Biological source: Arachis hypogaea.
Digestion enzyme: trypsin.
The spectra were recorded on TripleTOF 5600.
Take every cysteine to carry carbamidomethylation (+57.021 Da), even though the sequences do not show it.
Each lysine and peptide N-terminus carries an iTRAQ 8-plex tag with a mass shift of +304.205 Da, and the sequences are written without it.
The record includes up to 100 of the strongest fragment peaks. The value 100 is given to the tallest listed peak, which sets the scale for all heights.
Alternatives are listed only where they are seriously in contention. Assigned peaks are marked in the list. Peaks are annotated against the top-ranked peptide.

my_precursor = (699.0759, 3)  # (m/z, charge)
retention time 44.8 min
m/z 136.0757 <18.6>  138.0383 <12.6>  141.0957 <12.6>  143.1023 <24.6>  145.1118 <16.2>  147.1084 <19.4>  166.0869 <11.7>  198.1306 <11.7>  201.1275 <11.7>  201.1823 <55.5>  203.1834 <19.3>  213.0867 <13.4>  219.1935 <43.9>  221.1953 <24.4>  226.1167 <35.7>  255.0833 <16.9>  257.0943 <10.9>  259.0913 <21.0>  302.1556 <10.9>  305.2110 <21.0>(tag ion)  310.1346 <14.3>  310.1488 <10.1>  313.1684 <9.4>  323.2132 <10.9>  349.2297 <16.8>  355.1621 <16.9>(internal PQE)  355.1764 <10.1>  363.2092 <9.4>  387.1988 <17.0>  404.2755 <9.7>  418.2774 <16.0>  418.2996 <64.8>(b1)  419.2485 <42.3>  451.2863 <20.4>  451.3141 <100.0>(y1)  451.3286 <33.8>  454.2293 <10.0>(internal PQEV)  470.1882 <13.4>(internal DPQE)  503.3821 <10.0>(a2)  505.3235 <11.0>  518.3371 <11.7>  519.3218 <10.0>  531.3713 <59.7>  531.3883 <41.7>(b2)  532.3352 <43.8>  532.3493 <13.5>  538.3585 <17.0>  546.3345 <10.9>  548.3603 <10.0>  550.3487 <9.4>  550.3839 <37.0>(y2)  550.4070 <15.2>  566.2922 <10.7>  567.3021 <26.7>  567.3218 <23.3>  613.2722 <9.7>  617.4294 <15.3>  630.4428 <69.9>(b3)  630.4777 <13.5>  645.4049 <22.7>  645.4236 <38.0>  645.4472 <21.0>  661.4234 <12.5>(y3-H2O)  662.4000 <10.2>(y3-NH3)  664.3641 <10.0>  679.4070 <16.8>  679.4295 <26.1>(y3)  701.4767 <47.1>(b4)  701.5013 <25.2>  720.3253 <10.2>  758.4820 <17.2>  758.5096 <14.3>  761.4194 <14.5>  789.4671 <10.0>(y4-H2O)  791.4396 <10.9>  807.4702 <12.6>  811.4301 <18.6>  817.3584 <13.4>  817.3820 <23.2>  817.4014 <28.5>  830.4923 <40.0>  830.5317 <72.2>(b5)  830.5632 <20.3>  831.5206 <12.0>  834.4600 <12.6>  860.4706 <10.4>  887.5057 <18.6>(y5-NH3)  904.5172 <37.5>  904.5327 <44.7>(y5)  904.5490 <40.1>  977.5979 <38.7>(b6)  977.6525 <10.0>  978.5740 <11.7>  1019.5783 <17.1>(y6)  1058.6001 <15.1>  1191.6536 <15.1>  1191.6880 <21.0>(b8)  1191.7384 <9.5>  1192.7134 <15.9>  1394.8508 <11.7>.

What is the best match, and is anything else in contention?
1. LLVAEFVDPQEVK [0.99]